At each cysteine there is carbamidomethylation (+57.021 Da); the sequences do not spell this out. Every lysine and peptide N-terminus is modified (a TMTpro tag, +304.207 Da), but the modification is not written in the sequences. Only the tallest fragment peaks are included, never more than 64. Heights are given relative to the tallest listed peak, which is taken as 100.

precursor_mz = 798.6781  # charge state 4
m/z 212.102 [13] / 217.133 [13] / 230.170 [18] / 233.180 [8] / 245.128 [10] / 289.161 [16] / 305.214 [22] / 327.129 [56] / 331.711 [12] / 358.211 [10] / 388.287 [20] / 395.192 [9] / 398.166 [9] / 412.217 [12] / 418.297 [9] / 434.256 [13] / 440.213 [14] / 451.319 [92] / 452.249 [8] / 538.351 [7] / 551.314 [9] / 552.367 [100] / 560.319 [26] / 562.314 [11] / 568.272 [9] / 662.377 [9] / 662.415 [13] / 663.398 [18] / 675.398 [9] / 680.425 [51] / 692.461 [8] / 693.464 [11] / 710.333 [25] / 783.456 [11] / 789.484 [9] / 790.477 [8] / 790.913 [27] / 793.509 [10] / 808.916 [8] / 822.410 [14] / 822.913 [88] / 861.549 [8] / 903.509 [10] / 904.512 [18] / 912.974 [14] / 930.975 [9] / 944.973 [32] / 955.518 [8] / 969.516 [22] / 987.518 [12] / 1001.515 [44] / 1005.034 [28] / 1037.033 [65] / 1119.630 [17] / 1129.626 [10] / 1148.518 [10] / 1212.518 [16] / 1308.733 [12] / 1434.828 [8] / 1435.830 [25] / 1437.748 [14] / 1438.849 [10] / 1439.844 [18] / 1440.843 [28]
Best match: M[Oxidation]EEICGGDKPFLAPNDLQTK, 0.99
Calculated mass: 3190.6824 Da
Precursor error: +0.3 ppm
Matched intensity: 62%
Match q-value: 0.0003
Peaks accounted for: int(PN) 212.10; int(PF-CO) 217.13; int(PF) 245.13; whole tag 305.21; int(PND) 327.13; y3-H2O^2+ 331.71; int(PFL) 358.21; int(APND) 398.17; int(PNDL) 440.21; y1 451.32; b1 452.25; y7-H2O^2+ 551.31; y2 552.37; y7^2+ 560.32; int(PNDLQ) 568.27; int(GGDK) 662.38; y3-H2O 662.42; y3-NH3 663.40; y3 680.43; b3 710.33; y4 793.51; b9^2+ 822.91; b11^2+ 944.97; b12^2+ 1001.52; b13^2+ 1037.03; y7 1119.63; b8-CH4SO 1148.52; b8 1212.52

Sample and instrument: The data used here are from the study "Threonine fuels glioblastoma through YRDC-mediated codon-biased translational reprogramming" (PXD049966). The sample analysed here came from Homo sapiens. The sample: strain: GSC456; material: glioblastoma stem cells; health: glioblastoma; fraction: 04. The proteins underwent trypsin digestion. Run on Orbitrap Fusion Lumos, fragmented with HCD.